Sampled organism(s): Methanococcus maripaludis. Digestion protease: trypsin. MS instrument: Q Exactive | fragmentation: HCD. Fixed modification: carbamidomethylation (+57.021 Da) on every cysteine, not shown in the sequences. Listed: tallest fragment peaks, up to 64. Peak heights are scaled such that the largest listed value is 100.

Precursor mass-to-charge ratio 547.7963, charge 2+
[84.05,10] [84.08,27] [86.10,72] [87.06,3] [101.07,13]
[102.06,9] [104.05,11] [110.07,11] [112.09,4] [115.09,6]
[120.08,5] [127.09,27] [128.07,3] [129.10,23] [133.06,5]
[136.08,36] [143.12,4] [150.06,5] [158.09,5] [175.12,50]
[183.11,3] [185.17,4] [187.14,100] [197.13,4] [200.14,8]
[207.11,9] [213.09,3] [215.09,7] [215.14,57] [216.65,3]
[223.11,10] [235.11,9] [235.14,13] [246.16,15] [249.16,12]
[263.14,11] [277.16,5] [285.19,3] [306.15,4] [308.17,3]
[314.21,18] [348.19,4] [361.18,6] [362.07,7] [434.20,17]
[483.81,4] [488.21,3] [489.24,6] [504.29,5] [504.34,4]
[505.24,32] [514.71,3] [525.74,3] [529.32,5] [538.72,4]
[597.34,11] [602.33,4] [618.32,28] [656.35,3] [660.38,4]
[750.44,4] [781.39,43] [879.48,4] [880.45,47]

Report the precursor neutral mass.
By the relation M = (m/z − 1.00728) × 2, M is 1093.578 Da.

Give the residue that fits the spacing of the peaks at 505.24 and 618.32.
Gap: 113.08 | Match: leucine or isoleucine (L/I) | Residue mass: 113.08

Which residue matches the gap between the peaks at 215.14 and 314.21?
For a gap of 99.07, the match is valine (V), with residue mass 99.07.

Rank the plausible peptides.
* TIVYIAGSDR (99%)

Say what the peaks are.
y1+ at 175.12, y4+ at 434.20, y5+ at 505.24, y6+ at 618.32, y7+ at 781.39, y8+ at 880.45, b2+ at 215.14, b3+ at 314.21, y1-NH3+ at 158.09, y5-NH3+ at 488.21, b2-H2O+ at 197.13, a2+ at 187.14, int(VY-CO) at 235.14, int(YI-CO) at 249.16, int(VY) at 263.14, int(YI) at 277.16, int(YIA) at 348.19, immonium L/I at 86.10, immonium R-NH3 at 112.09, immonium Y at 136.08

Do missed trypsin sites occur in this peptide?
No, none.